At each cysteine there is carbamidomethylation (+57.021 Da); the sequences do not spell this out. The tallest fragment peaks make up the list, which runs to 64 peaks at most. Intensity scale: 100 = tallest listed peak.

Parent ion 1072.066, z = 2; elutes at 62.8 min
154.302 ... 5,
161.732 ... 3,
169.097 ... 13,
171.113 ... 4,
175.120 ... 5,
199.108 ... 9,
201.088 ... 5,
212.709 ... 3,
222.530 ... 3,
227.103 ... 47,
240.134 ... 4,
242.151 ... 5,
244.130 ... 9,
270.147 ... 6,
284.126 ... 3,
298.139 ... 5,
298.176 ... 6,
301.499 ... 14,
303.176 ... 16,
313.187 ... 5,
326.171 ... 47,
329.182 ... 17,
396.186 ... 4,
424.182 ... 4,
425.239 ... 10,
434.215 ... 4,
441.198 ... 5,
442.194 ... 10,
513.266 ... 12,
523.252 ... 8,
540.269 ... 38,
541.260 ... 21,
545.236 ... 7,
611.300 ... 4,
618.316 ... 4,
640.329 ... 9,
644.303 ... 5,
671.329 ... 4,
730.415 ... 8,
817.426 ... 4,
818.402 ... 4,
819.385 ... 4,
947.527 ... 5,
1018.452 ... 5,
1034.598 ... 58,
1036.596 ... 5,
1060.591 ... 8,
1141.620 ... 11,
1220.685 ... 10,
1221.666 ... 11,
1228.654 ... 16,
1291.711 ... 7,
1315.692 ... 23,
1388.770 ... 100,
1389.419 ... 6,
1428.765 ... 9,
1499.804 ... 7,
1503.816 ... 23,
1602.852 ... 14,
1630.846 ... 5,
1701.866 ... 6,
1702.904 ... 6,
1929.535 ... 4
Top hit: AVAAAEMAISSPLLEASIDGAR
Estimated confidence: probable, 90%
Mods: none
Monoisotopic mass: 2142.0991 Da
Share of listed intensity explained: 18%
Backbone bonds with an ion: 13 of 21
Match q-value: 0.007
Source protein: Cell division protein FtsZ (ftsZ, A0ABY6I3R2)
Residues: 234-255
Precursor neutral mass: 2142.117 Da
Order not fixed by the main ion series: A1-V2, A5-E6, P12-L14, E15-A16, S17-D19, G20-A21
Fragment annotation:
| m/z | ion |
|---|---|
| 1315.69 | y13+ |
| 303.18 | y3+ |
| 1228.65 | y12+ |
| 513.27 | b6+ |
| 1141.62 | y11+ |
| 1428.77 | y14+ |
| 1499.80 | y15+ |
| 175.12 | y1+ |
| 1630.85 | y16+ |
| 242.15 | b3+ |
| 644.30 | b7+ |
| 313.19 | b4+ |
| 618.32 | y6+ |
| 818.40 | y8+ |
| 171.11 | b2+ |
Probable co-eluting peptide: SGAPEVVDPAWPLRPELPAAA, 2+, precursor 1072.06. Ions: y4+ 329.18, b5+ 442.19, b6+ 541.26, b7+ 640.33, y10+ 1034.60, y11+ 1220.69, y12+ 1291.71, y13+ 1388.77, y15+ 1602.85, b16+ 1701.87

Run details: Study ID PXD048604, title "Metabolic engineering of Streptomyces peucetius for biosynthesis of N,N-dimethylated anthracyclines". Sampled organism(s): Streptomyces peucetius subsp. caesius. Enzymatic digestion was performed using trypsin. Spectra from Q Exactive HF, fragmentation method HCD.